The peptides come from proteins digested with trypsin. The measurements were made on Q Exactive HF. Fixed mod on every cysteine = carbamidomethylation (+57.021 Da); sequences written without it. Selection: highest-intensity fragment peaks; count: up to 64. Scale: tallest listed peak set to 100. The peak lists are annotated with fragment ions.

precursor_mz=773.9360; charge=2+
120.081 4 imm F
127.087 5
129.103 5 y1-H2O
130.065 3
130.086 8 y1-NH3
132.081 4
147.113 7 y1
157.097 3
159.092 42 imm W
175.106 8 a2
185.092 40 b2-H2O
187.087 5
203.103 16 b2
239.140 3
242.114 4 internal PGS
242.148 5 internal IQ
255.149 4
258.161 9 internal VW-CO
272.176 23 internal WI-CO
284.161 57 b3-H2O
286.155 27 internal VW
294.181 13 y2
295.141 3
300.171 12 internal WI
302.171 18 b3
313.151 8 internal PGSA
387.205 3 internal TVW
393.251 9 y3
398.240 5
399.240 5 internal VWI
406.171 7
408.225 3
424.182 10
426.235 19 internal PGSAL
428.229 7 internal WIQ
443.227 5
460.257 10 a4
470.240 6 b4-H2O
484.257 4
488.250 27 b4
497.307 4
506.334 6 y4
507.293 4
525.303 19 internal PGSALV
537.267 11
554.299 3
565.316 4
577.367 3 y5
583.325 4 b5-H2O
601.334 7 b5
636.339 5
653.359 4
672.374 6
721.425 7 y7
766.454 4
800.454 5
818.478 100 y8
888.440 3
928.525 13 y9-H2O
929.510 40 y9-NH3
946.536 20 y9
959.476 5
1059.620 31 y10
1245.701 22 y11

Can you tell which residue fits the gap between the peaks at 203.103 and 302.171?
For a gap of 99.068, the match is valine (V), with residue mass 99.068.

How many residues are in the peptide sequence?
Its length is 14 residues.

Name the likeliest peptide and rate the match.
TTVWIQPGSALVFK
Chance of being right: 0.99

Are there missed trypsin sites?
No, none.

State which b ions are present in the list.
b2, b3, b4 and b5.